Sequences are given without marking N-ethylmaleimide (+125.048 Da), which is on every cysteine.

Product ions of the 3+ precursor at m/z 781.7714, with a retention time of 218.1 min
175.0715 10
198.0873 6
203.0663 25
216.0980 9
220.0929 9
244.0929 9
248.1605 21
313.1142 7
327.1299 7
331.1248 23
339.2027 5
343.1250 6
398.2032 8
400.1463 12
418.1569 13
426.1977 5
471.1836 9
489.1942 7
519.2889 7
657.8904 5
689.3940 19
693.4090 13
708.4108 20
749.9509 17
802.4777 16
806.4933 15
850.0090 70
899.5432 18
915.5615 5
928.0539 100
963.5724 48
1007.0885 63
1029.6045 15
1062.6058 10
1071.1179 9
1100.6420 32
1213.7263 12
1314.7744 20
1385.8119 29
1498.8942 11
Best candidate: SDQSAGVSLIATIANILGLRDTK (fairly high, 90%)
Elemental formula: C100H175N29O35
Monoisotopic mass: 2342.2805 Da
Precursor error: +5.0 ppm
Share of listed intensity explained: 92%
Cleavages seen: 18 of 22
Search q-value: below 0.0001
Stretches of unproven order: S1-D2, G18-L19, R20-D21, T22-K23
Peak assignments: 248.1605: y2 | 519.2889: y4 | 689.3940: y6 | 802.4777: y7 | 915.5615: y8 | 1029.6045: y9 | 1100.6420: y10 | 1213.7263: y11 | 1314.7744: y12 | 657.8904: y12 2+ | 1385.8119: y13 | 693.4090: y13 2+ | 1498.8942: y14 | 749.9509: y14 2+ | 806.4933: y15 2+ | 850.0090: y16 2+ | 899.5432: y17 2+ | 928.0539: y18 2+ | 963.5724: y19 2+ | 1007.0885: y20 2+ | 1071.1179: y21 2+ | 203.0663: b2 | 331.1248: b3 | 418.1569: b4 | 489.1942: b5 | 1062.6058: y21-NH3 2+ | 313.1142: b3-H2O | 400.1463: b4-H2O | 471.1836: b5-H2O | 175.0715: a2 | 198.0873: int(QS-H2O) | 216.0980: int(QS) | 244.0929: int(DQ)

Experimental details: The specimen is from Drosophila melanogaster. Sample details: strain: S2R+; material: cells; genotype: control knockdown (lacZ dsRNA). Protein cleavage by trypsin. For these measurements the instrument was Q Exactive Plus and fragmentation was done by HCD.